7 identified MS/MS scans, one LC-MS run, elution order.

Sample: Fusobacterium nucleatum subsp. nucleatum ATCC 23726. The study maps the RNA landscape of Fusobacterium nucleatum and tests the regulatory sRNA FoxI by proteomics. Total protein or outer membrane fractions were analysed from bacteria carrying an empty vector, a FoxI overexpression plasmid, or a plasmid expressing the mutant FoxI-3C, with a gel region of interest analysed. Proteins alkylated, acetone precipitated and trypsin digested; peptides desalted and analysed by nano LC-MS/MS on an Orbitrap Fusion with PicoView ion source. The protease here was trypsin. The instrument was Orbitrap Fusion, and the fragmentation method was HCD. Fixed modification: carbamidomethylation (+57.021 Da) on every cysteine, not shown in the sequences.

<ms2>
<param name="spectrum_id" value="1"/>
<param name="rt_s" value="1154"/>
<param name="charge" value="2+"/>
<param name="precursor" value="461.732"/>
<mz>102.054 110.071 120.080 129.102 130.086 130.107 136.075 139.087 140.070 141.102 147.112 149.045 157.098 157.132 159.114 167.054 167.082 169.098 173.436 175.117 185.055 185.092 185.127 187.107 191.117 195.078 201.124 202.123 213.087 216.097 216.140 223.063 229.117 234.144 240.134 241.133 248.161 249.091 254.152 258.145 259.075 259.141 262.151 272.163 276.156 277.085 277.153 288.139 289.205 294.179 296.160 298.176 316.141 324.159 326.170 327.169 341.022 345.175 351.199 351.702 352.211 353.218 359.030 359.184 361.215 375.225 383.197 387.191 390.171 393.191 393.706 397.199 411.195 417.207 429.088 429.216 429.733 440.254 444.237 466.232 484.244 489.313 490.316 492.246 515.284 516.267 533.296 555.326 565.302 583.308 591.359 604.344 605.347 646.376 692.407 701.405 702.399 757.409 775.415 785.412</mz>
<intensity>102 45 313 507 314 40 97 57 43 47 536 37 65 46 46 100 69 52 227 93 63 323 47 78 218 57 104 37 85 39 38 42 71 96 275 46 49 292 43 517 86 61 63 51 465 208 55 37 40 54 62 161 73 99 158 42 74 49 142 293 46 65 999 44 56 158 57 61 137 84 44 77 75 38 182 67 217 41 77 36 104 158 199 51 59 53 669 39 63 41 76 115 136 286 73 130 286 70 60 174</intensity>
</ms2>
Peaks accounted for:
- 102.054: immonium E
- 129.102: y1-H2O
- 130.086: y1-NH3
- 130.107: y1-H2O iso1
- 147.112: y1
- 213.087: b2-CH4SO
- 249.091: a2
- 254.152: int(IAS-H2O)
- 258.145: y2-H2O
- 259.075: b2-H2O
- 272.163: int(IAS)
- 276.156: y2
- 277.085: b2
- 326.170: b3-CH4SO
- 375.225: y3
- 390.171: b3
- 429.733: p-CH4SO^2
- 444.237: y4-H2O
- 484.244: b5-CH4SO
- 515.284: y5-H2O
- 516.267: y5-NH3
- 533.296: y5
- 583.308: b6-CH4SO
- 646.376: y6
- 757.409: y7-H2O
- 775.415: y7
Shortlist:
1. M[Oxidation]EIASVEK 99%
Bond coverage: 6 of 7

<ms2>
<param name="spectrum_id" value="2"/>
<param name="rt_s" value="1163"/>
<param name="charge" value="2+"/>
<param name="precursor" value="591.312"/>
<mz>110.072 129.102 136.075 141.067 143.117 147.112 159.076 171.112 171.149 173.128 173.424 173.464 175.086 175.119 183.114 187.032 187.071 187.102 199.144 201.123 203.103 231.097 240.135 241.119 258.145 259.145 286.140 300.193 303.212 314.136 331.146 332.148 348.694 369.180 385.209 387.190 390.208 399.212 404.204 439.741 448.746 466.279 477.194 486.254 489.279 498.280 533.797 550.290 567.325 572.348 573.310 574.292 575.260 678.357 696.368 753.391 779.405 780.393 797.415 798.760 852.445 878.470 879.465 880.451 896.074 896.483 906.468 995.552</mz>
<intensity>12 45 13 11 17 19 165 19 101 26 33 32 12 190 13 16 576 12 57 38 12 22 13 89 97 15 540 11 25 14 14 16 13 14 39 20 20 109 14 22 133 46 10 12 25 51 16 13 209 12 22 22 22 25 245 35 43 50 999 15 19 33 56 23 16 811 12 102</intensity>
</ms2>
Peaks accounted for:
- 136.075: immonium Y
- 143.117: int(AV-CO)
- 159.076: a2
- 171.112: int(AV)
- 171.149: int(VV-CO)
- 173.128: int(VT-CO)
- 175.119: y1
- 183.114: int(VT-H2O)
- 187.071: b2
- 199.144: int(VV)
- 201.123: int(VT)
- 203.103: int(TE-CO)
- 231.097: int(TE)
- 258.145: a3
- 286.140: b3
- 300.193: int(VVT)
- 303.212: y2
- 314.136: int(TET-H2O)
- 332.148: int(TET)
- 385.209: b4
- 390.208: y6-H2O^2
- 399.212: y6^2
- 439.741: y7-H2O^2
- 448.746: y7^2
- 466.279: y3
- 486.254: b5
- 489.279: y8-H2O^2
- 498.280: y8^2
- 533.797: y9^2
- 567.325: y4
- 678.357: y5-H2O
- 696.368: y5
- 779.405: y6-H2O
- 780.393: y6-NH3
- 797.415: y6
- 878.470: y7-H2O
- 879.465: y7-NH3
- 896.483: y7
- 995.552: y8
Shortlist:
1. DAVVTETYKR 99%
Bond coverage: 9 of 9
Taxon: Fusobacterium nucleatum

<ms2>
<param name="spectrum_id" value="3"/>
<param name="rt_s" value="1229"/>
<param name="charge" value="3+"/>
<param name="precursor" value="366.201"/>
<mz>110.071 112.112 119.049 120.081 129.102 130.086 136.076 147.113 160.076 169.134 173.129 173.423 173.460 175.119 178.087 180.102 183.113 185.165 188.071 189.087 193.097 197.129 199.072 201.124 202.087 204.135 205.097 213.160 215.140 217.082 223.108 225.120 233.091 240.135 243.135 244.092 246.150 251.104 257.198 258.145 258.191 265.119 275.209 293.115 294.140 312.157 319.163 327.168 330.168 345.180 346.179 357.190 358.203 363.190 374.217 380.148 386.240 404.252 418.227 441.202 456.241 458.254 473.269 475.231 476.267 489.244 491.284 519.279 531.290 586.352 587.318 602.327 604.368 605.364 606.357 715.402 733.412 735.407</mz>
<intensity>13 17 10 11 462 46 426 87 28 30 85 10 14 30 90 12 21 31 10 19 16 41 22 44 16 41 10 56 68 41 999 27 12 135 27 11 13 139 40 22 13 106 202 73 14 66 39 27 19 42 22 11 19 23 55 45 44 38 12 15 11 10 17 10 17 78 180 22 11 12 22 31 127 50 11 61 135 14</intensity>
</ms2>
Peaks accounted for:
- 129.102: y1-H2O
- 130.086: y1-NH3
- 136.076: immonium Y
- 147.113: y1
- 173.129: a2
- 183.113: b2-H2O
- 201.124: b2
- 257.198: y2-H2O
- 275.209: y2
- 312.157: int(EIS-H2O)
- 327.168: int(SEK-H2O)
- 330.168: int(EIS)
- 345.180: int(SEK)
- 346.179: b3-H2O
- 358.203: y6-H2O^2
- 380.148: int(SYE)
- 386.240: y3-H2O
- 404.252: y3
- 473.269: y4-H2O
- 491.284: y4
- 586.352: y5-H2O
- 604.368: y5
- 715.402: y6-H2O
- 733.412: y6
Shortlist:
1. ISYEISEKK 99%
Bond coverage: 7 of 8
Taxon: Fusobacterium nucleatum

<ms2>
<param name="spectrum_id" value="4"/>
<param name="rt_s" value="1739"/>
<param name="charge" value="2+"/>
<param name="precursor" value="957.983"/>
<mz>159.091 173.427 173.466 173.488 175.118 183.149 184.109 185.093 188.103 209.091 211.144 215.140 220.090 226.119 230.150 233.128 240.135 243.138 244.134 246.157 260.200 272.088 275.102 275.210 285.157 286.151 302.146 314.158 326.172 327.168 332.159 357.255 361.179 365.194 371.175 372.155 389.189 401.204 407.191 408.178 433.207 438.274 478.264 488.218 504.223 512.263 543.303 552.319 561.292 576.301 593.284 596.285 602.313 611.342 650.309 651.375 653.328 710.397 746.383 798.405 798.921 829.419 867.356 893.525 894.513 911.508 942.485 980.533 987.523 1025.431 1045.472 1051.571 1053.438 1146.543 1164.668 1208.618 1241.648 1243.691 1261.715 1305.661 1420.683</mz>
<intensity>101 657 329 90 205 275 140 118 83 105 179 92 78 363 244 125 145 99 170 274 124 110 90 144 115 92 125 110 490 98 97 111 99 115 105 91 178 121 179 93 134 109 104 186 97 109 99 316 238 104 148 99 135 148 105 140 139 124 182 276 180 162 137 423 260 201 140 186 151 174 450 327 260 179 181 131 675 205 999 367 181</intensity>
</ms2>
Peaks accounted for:
- 175.118: y1
- 246.157: y2
- 285.157: b3
- 361.179: y3
- 478.264: b5-NH3
- 596.285: y11-NH3^2
- 653.328: y12^2
- 746.383: y7
- 829.419: y8-CH4SO
- 1208.618: b12-H2O
- 1241.648: y12-CH4SO
- 1305.661: y12
- 1420.683: y13
Shortlist:
1. IGNPLDPTTIM[Oxidation]GSQIDAR 90%
Bond coverage: 7 of 17
Taxon: Fusobacterium nucleatum

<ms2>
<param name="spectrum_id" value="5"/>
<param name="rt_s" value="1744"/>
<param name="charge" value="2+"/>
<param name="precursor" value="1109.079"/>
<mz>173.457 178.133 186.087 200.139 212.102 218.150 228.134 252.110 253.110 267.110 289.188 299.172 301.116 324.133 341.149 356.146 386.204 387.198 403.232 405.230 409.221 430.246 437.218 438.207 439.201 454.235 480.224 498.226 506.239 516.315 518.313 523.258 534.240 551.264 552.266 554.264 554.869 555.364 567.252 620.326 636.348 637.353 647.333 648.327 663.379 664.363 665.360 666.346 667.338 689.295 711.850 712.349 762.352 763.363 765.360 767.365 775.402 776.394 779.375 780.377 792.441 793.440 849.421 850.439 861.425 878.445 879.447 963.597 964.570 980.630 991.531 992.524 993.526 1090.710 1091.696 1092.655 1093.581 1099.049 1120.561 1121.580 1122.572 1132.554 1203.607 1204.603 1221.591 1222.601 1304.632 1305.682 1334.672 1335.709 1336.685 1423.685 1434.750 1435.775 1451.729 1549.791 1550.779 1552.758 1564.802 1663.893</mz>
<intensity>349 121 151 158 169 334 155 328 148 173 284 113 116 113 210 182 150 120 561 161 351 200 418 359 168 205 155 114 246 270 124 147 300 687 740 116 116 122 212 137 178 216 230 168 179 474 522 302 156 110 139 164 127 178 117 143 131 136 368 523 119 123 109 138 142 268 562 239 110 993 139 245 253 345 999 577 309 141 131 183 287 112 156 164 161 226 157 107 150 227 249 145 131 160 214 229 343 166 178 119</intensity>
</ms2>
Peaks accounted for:
- 200.139: b2
- 523.258: y10^2
- 1132.554: y11
- 1203.607: y12
- 1204.603: y12 iso1
- 1304.632: y13
- 1451.729: y14
- 1564.802: y15
Shortlist:
1. AKPNEIIFTASGSEADNLAIR 90%
Bond coverage: 7 of 20
Taxon: Fusobacterium nucleatum

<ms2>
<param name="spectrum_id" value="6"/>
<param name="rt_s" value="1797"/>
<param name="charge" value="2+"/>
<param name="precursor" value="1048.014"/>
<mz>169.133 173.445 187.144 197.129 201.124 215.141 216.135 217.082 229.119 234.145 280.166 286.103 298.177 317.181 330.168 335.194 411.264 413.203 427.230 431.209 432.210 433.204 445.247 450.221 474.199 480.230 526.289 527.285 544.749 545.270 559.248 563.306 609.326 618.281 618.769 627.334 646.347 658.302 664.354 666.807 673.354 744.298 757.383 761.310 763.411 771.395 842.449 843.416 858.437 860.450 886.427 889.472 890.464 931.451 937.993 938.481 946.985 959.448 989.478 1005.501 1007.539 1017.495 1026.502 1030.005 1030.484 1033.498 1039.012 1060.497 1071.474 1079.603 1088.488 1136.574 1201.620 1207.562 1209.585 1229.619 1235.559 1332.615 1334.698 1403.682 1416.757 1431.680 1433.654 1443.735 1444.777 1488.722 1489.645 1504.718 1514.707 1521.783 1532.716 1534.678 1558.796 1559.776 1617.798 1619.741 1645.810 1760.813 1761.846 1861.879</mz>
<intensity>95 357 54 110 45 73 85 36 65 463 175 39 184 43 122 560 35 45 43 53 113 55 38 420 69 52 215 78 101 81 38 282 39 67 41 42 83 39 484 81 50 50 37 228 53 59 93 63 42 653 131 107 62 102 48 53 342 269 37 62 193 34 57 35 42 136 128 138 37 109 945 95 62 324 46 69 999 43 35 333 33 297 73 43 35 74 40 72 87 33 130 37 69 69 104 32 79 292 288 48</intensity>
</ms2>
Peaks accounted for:
- 169.133: int(PV-CO)
- 187.144: int(TL-CO)
- 197.129: int(PV)
- 201.124: int(VT)
- 215.141: int(TL)
- 216.135: y2-H2O
- 217.082: int(DT)
- 229.119: int(EV)
- 234.145: y2
- 280.166: int(PVT-H2O)
- 298.177: int(PVT)
- 317.181: y3-H2O
- 330.168: int(TLD)
- 335.194: y3
- 411.264: int(PVTL)
- 432.210: y4-H2O
- 445.247: int(FPVT)
- 450.221: y4
- 474.199: b4
- 480.230: b9^2
- 526.289: int(PVTLD)
- 544.749: b10^2
- 563.306: y5
- 609.326: y11-H2O^2
- 618.281: b11^2
- 627.334: int(PVTLDT)
- 646.347: y6-H2O
- 658.302: b12-NH3^2
- 664.354: y6
- 666.807: b12^2
- 761.310: b7
- 763.411: y7
- 889.472: y16^2
- 931.451: b17^2
- 937.993: y17-H2O^2
- 938.481: y17-NH3^2
- 946.985: y17^2
- 959.448: b9
- 1007.539: y9
- 1039.012: p-H2O^2
- 1060.497: a10
- 1071.474: b10-NH3
- 1088.488: b10
- 1136.574: y10
- 1207.562: a11
- 1235.559: b11
- 1332.615: b12
- 1403.682: a13
- 1431.680: b13
- 1514.707: b14-H2O
- 1532.716: b14
- 1645.810: b15
- 1861.879: b17
Shortlist:
1. SDDRTGEVVEFPVTLDTSK 99%
Bond coverage: 13 of 18
Taxon: Fusobacterium nucleatum

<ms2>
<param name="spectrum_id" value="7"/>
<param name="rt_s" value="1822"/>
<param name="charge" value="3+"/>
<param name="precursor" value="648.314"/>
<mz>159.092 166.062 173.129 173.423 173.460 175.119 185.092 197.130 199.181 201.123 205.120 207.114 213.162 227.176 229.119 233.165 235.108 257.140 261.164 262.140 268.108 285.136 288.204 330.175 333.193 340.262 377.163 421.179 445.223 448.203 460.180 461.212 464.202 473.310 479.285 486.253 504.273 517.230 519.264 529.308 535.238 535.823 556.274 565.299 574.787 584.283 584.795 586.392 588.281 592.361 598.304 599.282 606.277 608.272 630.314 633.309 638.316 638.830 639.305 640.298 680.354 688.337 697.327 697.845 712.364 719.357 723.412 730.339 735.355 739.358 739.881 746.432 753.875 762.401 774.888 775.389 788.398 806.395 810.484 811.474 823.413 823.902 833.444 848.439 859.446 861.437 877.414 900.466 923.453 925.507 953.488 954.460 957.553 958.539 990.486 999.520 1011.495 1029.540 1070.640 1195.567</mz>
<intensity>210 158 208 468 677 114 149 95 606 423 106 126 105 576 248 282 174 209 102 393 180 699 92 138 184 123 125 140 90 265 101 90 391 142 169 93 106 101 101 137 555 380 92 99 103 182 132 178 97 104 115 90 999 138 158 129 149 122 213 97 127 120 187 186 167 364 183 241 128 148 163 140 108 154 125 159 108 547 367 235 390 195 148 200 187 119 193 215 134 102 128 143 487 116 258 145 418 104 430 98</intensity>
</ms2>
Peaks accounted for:
- 233.165: a2
- 261.164: b2
- 262.140: y2
- 377.163: y3
- 464.202: y4
- 504.273: b4
- 517.230: y5-H2O
- 535.238: y5
- 606.277: y6
- 719.357: y7
- 774.888: b14-H2O^2
- 775.389: b14-NH3^2
- 806.395: y8
- 833.444: a7
- 861.437: b7
- 990.486: b8
Shortlist:
1. IFKDLDEEFSLAASDDK 99%
Bond coverage: 11 of 16
Taxon: Fusobacterium nucleatum